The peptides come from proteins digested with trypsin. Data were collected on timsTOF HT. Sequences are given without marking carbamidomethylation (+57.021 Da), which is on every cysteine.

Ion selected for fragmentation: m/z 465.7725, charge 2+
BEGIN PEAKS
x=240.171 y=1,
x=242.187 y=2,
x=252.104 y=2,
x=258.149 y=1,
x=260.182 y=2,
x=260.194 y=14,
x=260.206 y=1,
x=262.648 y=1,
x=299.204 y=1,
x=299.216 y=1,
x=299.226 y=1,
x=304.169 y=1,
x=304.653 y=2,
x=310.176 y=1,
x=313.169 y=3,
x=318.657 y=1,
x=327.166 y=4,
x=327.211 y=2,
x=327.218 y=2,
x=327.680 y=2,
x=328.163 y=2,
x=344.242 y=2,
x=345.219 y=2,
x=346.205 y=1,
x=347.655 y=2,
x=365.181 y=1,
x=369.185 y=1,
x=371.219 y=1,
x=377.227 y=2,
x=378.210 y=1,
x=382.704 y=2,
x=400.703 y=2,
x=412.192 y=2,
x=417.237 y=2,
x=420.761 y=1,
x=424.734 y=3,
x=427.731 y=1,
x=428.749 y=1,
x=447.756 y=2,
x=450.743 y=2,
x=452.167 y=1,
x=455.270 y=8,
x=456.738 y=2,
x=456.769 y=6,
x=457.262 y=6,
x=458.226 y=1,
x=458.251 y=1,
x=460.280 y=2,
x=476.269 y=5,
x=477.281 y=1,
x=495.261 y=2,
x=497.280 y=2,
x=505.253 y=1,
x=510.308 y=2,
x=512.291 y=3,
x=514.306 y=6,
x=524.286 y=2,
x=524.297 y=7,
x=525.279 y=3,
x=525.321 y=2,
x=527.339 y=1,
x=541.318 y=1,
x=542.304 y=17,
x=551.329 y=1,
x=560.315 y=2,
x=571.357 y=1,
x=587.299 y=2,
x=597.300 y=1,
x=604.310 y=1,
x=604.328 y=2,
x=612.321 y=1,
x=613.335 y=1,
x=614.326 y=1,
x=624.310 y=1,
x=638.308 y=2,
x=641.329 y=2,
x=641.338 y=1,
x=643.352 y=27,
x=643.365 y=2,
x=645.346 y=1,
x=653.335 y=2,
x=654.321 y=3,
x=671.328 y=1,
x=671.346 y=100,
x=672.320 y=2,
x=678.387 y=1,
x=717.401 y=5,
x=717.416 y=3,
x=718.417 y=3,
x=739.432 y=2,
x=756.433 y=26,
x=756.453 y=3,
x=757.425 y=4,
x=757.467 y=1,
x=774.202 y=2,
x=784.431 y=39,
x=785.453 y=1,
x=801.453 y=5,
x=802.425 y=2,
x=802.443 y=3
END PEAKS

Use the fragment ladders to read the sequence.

Precursor record: m/z 465.7725 | charge 2+ | neutral mass 929.530 Da.

y series, C-terminal residue first, counted from water plus a proton (19.018):
y2 260.194: +241.176 = possibly K + L/I
y4 476.269: +216.075 = possibly D + T, or E + S
y5 604.328: +128.059 = Q
y6 717.416: +113.088 = L/I
Interval from the last y ion to the full peptide (MH+): 213.12 = possibly G + R, or N + V

b series | from N-terminus | start H+ (1.007):
b(n) 327.211: +326.204 = an unassigned stretch
b(n) 455.270: +128.059 = Q
b(n) 542.304: +87.034 = S
b(n) 671.346: +129.042 = E
b(n) 784.431: +113.085 = L/I
What is left from the last b ion to MH+ less water: 128.10 = K

Putting the steps together: (213.12 Da)LQSELK. This is not a full sequence. Any L could be I.

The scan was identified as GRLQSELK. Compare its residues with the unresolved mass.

- GR: calculated 213.123, observed 213.12
Whole peptide: calculated 929.529 Da, measured 929.530.

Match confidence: firm
Marked peaks: 260.194 -> y2+, 476.269 -> y4+, 604.328 -> y5+, 717.416 -> y6+, 327.211 -> b3+, 455.270 -> b4+, 542.304 -> b5+, 671.346 -> b6+, 784.431 -> b7+, 242.187 -> y2-H2O+, 587.299 -> y5-NH3+, 428.749 -> y7-NH3++, 524.297 -> b5-H2O+, 525.279 -> b5-NH3+, 262.648 -> b5-H2O++, 653.335 -> b6-H2O+, 654.321 -> b6-NH3+, 327.166 -> b6-H2O++, 299.216 -> a3+, 514.306 -> a5+, 643.352 -> a6+, 756.433 -> a7+, 456.769 -> precursor-H2O++, 457.262 -> precursor-NH3++, 458.226 -> internal LQSE